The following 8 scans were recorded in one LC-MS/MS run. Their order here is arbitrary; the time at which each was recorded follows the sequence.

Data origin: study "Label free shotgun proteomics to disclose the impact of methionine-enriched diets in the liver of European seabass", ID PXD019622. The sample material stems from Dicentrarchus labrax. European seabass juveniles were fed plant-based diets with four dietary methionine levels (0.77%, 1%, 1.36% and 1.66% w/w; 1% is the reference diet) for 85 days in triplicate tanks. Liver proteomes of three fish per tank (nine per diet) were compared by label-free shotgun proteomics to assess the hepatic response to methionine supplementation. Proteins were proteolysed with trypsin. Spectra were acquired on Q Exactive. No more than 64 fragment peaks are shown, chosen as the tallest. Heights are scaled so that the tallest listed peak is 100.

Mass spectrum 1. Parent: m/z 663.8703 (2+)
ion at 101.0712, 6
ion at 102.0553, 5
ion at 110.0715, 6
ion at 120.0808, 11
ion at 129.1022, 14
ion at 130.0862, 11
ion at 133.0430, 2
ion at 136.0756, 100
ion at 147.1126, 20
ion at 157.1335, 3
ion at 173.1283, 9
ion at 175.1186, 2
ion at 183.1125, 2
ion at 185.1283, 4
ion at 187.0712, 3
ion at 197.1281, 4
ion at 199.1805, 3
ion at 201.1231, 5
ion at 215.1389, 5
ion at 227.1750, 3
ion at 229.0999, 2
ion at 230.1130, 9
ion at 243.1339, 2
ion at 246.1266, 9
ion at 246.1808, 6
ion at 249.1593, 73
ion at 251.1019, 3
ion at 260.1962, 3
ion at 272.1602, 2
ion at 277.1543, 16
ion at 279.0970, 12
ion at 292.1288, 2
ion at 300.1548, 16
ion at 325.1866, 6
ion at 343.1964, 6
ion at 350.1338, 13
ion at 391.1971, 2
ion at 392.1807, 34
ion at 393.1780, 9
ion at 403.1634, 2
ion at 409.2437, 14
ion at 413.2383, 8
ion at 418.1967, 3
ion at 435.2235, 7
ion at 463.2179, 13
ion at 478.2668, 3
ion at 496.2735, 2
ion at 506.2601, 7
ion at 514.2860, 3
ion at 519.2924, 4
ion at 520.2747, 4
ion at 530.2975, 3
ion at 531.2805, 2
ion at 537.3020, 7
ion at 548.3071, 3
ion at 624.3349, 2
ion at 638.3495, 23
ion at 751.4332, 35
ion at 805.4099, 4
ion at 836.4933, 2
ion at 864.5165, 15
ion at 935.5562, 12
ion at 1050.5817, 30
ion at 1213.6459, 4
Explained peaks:
- 147.11: y1 +K
- 246.18: y2 +V
- 409.24: y3 +Y
- 537.30: y4 +Q
- 638.35: y5 +T
- 751.43: y6 +L
- 864.52: y7 +I
- 935.56: y8 +A
- 1050.58: y9 +D
- 1213.65: y10 +Y
- 277.15: b2 +LY
- 392.18: b3 +D
- 463.22: b4 +A
- 129.10: y1-H2O
- 130.09: y1-NH3
- 519.29: y4-H2O
- 520.27: y4-NH3
- 249.16: a2
- 435.22: a4
- 157.13: int. AI-CO
- 185.13: int. AI
- 187.07: int. DA
- 197.13: int. LT-H2O
- 199.18: int. IL-CO
- 215.14: int. LT
- 227.18: int. IL
- 230.11: int. TQ
- 251.10: int. YD-CO
- 279.10: int. YD
- 292.13: int. QY
- 300.15: int. DAI
- 325.19: int. LTQ-H2O
- 343.20: int. LTQ
- 350.13: int. YDA
- 391.20: int. QYV
- 393.18: int. TQY
- 413.24: int. DAIL
- 506.26: int. LTQY
- 101.07: Imm-Q
- 136.08: Imm-Y
Top candidate: LYDAILTQYVK (confident, 99%)
Eluted at 105.4 min

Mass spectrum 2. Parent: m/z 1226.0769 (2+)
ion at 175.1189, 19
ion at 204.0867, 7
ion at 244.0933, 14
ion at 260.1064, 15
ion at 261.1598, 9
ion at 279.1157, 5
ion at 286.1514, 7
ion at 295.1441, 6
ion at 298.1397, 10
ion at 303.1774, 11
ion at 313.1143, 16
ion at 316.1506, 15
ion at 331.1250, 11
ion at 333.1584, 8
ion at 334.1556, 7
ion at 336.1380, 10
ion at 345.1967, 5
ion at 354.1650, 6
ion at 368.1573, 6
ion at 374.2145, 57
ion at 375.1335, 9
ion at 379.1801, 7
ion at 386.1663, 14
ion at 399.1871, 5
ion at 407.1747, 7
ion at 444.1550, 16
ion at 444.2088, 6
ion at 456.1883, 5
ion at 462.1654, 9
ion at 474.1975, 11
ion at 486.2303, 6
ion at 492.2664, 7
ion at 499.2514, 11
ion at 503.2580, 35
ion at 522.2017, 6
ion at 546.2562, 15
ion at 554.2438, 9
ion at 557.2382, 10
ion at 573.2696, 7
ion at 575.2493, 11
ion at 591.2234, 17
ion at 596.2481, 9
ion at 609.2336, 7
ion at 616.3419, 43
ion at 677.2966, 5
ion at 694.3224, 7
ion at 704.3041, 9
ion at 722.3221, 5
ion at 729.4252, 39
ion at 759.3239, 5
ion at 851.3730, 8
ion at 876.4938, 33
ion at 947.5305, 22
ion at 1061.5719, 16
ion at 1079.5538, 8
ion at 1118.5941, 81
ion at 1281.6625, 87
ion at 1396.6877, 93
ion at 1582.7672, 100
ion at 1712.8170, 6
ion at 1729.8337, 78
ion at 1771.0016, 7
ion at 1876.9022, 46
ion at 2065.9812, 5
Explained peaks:
- 175.12: y1 +R
- 303.18: y2 +Q
- 374.21: y3 +A
- 503.26: y4 +E
- 616.34: y5 +L
- 729.43: y6 +L
- 876.49: y7 +F
- 947.53: y8 +A
- 1061.57: y9 +N
- 1118.59: y10 +G
- 1281.66: y11 +Y
- 1396.69: y12 +D
- 1582.77: y13 +W
- 1729.83: y14 +F
- 1876.90: y15 +F
- 316.15: b3 +LSD
- 444.21: b5 +AG
- 575.25: b6 +M
- 722.32: b7 +F
- 286.15: y2-NH3
- 486.23: y4-NH3
- 1712.82: y14-NH3
- 298.14: b3-H2O
- 557.24: b6-H2O
- 704.30: b7-H2O
- 851.37: b8-H2O
- 694.32: a7
- 244.09: int. DAG
- 260.11: int. AGM
- 261.16: int. FL
- 279.12: int. MF
- 295.14: int. FF
- 331.13: int. SDAG
- 333.16: int. NAF
- 334.16: int. FW
- 336.14: int. GMF
- 375.13: int. DAGM
- 407.17: int. AGMF
- 522.20: int. WDYG
- 596.25: int. FFWD
Top candidate: LSDAGMFFWDYGNAFLLEAQR (confident, 99%)
Eluted at 149.0 min

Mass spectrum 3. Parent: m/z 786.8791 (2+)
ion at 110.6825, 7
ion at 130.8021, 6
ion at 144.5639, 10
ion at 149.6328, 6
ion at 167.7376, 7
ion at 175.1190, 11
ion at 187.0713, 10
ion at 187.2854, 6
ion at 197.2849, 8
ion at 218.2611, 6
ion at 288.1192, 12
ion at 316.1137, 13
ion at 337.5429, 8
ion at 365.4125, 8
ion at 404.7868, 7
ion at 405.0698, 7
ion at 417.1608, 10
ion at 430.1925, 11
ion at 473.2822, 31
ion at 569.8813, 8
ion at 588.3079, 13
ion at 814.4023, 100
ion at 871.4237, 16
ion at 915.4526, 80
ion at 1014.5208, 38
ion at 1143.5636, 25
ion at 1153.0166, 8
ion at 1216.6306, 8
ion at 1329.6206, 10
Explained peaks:
- 175.12: y1 +R
- 473.28: y5
- 588.31: y6 +D
- 814.40: y8 +PE
- 915.45: y9 +T
- 1014.52: y10 +V
- 1143.56: y11 +E
- 1329.62: y13 +GE
- 430.19: b5
- 187.07: int. GE
- 288.12: int. TGE
- 316.11: int. GEE
- 417.16: int. TGEE
Top candidate: AATGEEVTPEDLGGAR (confident, 99%)
Eluted at 51.0 min

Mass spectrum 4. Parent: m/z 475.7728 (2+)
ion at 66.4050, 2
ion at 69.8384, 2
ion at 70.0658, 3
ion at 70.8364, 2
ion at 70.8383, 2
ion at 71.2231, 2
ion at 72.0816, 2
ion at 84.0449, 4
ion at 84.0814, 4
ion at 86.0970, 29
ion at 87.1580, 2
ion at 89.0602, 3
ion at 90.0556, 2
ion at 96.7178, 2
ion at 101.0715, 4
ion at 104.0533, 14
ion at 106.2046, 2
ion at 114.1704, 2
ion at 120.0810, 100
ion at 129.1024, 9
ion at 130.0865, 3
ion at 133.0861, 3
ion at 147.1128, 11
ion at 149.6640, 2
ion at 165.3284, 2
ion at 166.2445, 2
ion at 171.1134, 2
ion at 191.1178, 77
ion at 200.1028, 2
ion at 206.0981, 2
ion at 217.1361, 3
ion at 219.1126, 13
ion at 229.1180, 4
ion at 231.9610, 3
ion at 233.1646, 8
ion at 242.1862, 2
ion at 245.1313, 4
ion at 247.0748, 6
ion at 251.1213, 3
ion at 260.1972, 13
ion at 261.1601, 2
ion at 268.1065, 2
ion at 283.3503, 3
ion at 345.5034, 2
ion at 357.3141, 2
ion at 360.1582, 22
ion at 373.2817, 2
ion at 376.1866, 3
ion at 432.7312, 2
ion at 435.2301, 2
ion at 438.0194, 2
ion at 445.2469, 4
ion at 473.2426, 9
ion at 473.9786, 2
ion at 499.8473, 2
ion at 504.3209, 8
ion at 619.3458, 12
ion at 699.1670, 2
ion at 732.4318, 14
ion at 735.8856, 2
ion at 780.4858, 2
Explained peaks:
- 147.11: y1 +K
- 260.20: y2 +L
- 373.28: y3 +L
- 504.32: y4 +M
- 619.35: y5 +D
- 732.43: y6 +L
- 219.11: b2 +AF
- 129.10: y1-H2O
- 130.09: y1-NH3
- 242.19: y2-H2O
- 191.12: a2
- 217.14: int. ML-CO
- 229.12: int. LD
- 233.16: int. FL-CO
- 245.13: int. ML
- 247.07: int. DM
- 261.16: int. FL
- 360.16: int. LDM
- 376.19: int. FLD
- 473.24: int. LDML
- 84.08: Imm-K-NH3
- 86.10: Imm-L/I
- 104.05: Imm-M
- 120.08: Imm-F
Top candidate: AFLDMLLK (confident, 98%)
Eluted at 129.5 min

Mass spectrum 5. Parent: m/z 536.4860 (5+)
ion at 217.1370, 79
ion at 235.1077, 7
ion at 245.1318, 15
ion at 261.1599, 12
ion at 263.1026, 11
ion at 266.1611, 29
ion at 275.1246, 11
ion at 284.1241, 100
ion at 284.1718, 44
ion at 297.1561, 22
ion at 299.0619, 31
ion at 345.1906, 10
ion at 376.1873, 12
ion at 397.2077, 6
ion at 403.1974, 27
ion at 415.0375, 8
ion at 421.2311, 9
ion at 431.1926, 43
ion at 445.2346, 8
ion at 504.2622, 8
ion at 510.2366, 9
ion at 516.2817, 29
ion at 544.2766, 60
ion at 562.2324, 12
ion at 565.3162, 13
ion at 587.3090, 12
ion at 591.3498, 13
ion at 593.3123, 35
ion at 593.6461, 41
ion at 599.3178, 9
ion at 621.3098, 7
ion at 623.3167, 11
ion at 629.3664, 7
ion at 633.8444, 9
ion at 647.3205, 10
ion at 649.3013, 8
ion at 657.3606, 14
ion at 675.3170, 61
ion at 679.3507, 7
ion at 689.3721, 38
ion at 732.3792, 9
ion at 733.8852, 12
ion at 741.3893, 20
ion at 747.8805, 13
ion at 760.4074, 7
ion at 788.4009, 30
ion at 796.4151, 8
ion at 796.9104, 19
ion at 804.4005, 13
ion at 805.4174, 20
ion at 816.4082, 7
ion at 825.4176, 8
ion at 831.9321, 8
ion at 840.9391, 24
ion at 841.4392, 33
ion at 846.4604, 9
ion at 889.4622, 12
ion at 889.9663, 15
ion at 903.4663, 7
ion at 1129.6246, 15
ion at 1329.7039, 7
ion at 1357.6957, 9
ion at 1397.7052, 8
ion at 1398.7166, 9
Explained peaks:
- 284.17: y2 +HK
- 421.23: y3 +H
- 1129.62: y9
- 565.32: y9^2
- 633.84: y10^2 +H
- 741.39: y12^2 +SQ
- 805.42: y13^2 +Q
- 840.94: y14^2 +A
- 889.46: y15^2 +P
- 593.31: y15^3
- 245.13: b2 +MI
- 675.32: b6
- 788.40: b7 +L
- 266.16: y2-H2O
- 732.38: y12-H2O^2
- 796.42: y13-H2O^2
- 796.91: y13-NH3^2
- 831.93: y14-H2O^2
- 510.24: b5-H2O
- 217.14: a2
- 647.32: a6
- 760.41: a7
- 284.12: int. PAD
- 297.16: int. PAQ
- 376.19: int. DFL
- 397.21: int. IPAD
- 431.19: int. PADF
- 544.28: int. PADFL
- 649.30: int. PAQSQH
- 657.36: int. PADFLI
- 593.65: y15^3 M+1
- 841.44: y14^2 M+1
- 889.97: y15^2 M+1
Top candidate: MIPADFLIPAQSQHPIRDNLHHK (confident, 99%)
Eluted at 75.8 min

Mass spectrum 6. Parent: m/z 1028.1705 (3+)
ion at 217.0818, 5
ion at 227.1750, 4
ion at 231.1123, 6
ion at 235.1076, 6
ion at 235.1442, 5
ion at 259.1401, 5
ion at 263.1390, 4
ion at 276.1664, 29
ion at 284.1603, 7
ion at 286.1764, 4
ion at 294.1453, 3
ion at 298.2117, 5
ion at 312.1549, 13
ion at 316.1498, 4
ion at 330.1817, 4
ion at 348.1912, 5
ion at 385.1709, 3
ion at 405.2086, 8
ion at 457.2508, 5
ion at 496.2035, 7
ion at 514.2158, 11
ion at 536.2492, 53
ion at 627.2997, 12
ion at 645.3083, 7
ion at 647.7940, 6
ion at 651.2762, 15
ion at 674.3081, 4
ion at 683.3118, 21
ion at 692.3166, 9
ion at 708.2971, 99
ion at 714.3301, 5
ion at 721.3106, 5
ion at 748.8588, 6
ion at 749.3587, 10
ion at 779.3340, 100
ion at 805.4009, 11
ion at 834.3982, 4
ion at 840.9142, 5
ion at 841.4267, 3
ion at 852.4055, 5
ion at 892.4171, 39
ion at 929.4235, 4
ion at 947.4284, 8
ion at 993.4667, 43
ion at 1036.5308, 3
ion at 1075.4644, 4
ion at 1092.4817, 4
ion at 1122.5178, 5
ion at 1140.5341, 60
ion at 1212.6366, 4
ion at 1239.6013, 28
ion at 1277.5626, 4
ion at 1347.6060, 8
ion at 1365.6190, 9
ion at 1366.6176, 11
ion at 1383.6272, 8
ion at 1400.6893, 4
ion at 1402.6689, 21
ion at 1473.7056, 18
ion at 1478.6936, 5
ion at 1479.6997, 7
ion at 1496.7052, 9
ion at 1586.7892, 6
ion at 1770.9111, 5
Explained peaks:
- 276.17: y2 +TR
- 405.21: y3 +E
- 536.25: y4 +M
- 651.28: y5 +D
- 708.30: y6 +G
- 779.33: y7 +A
- 892.42: y8 +L
- 993.47: y9 +T
- 1140.53: y10 +F
- 1239.60: y11 +V
- 1402.67: y12 +Y
- 1473.71: y13 +A
- 1586.79: y14 +L
- 1770.91: y16 +AL
- 217.08: b2 +ES
- 645.31: b6
- 947.43: b9 +SNT
- 1383.63: b13
- 1496.71: b14 +L
- 259.14: y2-NH3
- 1122.52: y10-H2O
- 841.43: y15-H2O^2
- 312.15: b3-H2O
- 514.22: b5-H2O
- 627.30: b6-H2O
- 714.33: b7-H2O
- 929.42: b9-H2O
- 1092.48: b10-H2O
- 1365.62: b13-H2O
- 1478.69: b14-H2O
- 227.18: int. LL
- 235.11: int. AY
- 235.14: int. YV-CO
- 263.14: int. YV
- 286.18: int. TAL
- 298.21: int. ALL
- 316.15: int. ISD
- 348.19: int. LAY
- 1366.62: b13-H2O M+1
- 1479.70: b14-H2O M+1
Top candidate: ESISDLSNTYTTALLAYVFTLAGDMETR (confident, 99%)
Eluted at 158.8 min

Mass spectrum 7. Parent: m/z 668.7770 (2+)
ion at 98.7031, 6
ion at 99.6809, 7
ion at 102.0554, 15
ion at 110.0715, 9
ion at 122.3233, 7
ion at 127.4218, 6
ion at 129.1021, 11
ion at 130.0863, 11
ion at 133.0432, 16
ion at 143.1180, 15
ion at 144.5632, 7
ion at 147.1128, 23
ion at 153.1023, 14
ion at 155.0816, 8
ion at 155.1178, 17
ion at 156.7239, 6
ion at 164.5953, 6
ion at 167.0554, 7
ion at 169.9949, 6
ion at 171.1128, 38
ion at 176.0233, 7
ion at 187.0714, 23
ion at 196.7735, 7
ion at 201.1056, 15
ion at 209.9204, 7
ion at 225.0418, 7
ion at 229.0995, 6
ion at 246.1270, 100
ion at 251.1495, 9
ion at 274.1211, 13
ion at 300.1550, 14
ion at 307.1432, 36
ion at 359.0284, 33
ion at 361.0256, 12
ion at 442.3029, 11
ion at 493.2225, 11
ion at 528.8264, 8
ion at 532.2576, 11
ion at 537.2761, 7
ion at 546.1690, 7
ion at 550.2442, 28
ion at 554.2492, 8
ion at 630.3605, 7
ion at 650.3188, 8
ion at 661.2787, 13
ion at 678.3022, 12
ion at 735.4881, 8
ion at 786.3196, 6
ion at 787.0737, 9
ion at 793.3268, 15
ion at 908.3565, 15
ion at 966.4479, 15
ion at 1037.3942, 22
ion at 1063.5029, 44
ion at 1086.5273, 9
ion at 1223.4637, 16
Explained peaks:
- 147.11: y1 +K
- 307.14: y2 +C[Carbamidomethyl]
- 493.22: y3 +W
- 550.24: y4 +G
- 678.30: y5 +Q
- 793.33: y6 +D
- 908.36: y7 +D
- 1037.39: y8 +E
- 1223.46: y10 +GE
- 171.11: b2 +IG
- 300.16: b3 +E
- 129.10: y1-H2O
- 130.09: y1-NH3
- 661.28: y5-NH3
- 153.10: b2-H2O
- 143.12: a2
- 102.06: Imm-E
- 133.04: Imm-C(cam)
Top candidate: IGEEDDQGWC[Carbamidomethyl]K (confident, 99%)
Eluted at 41.4 min

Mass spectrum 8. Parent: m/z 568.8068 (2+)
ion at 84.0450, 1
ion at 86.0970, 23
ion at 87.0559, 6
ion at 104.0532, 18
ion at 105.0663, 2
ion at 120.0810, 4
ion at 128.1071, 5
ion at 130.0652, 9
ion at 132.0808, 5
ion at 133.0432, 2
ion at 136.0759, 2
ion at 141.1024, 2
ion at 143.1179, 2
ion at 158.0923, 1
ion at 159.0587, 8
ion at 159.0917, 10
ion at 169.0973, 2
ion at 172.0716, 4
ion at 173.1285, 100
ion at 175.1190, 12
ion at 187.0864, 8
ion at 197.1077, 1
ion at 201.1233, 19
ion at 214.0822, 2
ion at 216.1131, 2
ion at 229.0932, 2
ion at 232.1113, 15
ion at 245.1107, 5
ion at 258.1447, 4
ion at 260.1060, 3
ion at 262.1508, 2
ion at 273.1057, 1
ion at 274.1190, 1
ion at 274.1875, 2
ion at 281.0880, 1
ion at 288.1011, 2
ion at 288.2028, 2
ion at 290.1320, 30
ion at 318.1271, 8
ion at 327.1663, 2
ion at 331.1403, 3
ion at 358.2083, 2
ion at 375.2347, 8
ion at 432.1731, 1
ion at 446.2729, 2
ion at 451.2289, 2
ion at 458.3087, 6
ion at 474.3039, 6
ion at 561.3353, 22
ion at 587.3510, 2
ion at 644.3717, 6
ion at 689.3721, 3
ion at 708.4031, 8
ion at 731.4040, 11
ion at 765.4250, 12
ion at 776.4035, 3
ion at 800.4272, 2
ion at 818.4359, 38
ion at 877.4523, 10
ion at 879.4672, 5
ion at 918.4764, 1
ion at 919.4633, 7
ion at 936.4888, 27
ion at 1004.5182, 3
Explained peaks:
- 175.12: y1 +R
- 274.19: y2 +V
- 375.23: y3 +T
- 474.30: y4 +V
- 561.34: y5 +S
- 708.40: y6 +F
- 765.43: y7 +G
- 879.47: y8 +N
- 936.49: y9 +G
- 201.12: b2 +SI
- 258.14: b3 +G
- 158.09: y1-NH3
- 358.21: y3-NH3
- 918.48: y9-H2O
- 919.46: y9-NH3
- 173.13: a2
- 172.07: int. GN
- 229.09: int. GNG
- 86.10: Imm-L/I
- 87.06: Imm-N
- 120.08: Imm-F
Top candidate: SIGNGFSVTVR (confident, 99%)
Probable co-eluting peptide: C[Carbamidomethyl]VTSGWGLTR/2 at m/z 568.78, with b2 260.11, y4 446.27, y6 689.37, y7 776.40, y8 877.45
Eluted at 62.7 min